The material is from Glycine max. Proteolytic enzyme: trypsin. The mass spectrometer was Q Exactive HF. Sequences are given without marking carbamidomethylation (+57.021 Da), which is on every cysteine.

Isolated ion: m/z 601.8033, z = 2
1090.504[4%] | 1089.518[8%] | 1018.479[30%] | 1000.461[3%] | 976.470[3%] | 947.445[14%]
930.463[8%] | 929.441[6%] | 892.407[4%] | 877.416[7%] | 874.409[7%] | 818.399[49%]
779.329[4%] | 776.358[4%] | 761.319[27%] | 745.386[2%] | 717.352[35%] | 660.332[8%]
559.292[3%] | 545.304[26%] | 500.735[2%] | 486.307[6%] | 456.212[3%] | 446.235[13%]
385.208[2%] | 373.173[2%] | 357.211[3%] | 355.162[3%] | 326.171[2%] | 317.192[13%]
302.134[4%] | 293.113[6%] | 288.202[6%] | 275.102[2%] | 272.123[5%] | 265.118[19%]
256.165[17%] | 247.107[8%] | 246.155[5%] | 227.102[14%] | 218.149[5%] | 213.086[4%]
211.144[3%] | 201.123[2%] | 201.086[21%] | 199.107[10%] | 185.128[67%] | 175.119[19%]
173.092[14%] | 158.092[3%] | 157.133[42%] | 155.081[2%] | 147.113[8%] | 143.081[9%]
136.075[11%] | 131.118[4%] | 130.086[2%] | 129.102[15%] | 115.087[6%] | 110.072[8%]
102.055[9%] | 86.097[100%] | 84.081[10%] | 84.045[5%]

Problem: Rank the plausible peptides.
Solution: LAAETGDVEAAR - firm, 99%

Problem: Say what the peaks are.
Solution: Imm-L/I = 86.097; b2 = 185.128; y8 = 818.399; a2 = 157.133; y7 = 717.352; y10 = 1018.479; y5 = 545.304; int AE = 201.086; y1 = 175.119; b3 = 256.165; y9 = 947.445; int AE-CO = 173.092; y3 = 317.192; y4 = 446.235; int AA = 143.081; Imm-E = 102.055; y11 = 1089.518; y6 = 660.332; int AA-CO = 115.087; int AAE = 272.123; y2 = 246.155; Imm-E-H2O = 84.045; int AET = 302.134; y1-NH3 = 158.092; y10-H2O = 1000.461; a4 = 357.211; b4 = 385.208; y10-H2O++ = 500.735; int AAET = 373.173